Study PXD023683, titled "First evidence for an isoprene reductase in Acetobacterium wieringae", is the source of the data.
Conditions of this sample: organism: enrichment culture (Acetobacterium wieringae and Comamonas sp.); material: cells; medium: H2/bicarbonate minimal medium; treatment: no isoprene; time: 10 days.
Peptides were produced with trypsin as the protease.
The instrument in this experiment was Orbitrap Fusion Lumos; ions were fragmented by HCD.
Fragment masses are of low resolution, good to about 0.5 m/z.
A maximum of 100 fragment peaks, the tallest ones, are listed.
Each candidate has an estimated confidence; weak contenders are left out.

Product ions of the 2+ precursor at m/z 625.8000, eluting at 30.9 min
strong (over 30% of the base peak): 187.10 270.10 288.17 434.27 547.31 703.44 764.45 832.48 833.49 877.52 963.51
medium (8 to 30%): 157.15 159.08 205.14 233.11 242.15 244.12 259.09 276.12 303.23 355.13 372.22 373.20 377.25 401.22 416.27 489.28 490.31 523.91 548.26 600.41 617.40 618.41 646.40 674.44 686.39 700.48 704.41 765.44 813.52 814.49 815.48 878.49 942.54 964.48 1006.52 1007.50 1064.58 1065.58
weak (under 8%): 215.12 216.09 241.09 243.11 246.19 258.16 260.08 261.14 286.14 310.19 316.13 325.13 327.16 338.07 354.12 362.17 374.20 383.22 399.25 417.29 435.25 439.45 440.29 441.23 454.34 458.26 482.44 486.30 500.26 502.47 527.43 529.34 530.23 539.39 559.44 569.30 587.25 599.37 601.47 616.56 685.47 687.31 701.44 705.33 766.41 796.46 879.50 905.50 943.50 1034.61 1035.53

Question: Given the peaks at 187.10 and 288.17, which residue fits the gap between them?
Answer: The two peaks differ by 101.07; this matches threonine (T), residue mass 101.05.

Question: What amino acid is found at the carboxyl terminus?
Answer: The residue is lysine (K).

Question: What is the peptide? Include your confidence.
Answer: DATMEGVLGTEK, 99%

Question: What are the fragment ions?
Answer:
159.08 a2
187.10 b2
258.16 y2-18
270.10 b3-18
276.12 y2
288.17 b3
377.25 y3
401.22 b4-18
416.27 y4-18
434.27 y4
435.25 y4 iso1
529.34 y5-18
530.23 b5-18
547.31 y5
548.26 b5
587.25 b6-18
646.40 y6
685.47 y7-18
686.39 y7-17 or b7-18
703.44 y7
814.49 y8-18
832.48 y8
833.49 y8 iso1
963.51 y9
964.48 y9 iso1
1064.58 y10
1065.58 y10 iso1

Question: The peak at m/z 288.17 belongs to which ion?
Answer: The peak at m/z 288.17 is b3: the first 3 residues (DAT), charge 1+.

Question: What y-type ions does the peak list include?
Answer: y2, y3, y4, y5, y6, y7, y8, y9 and y10.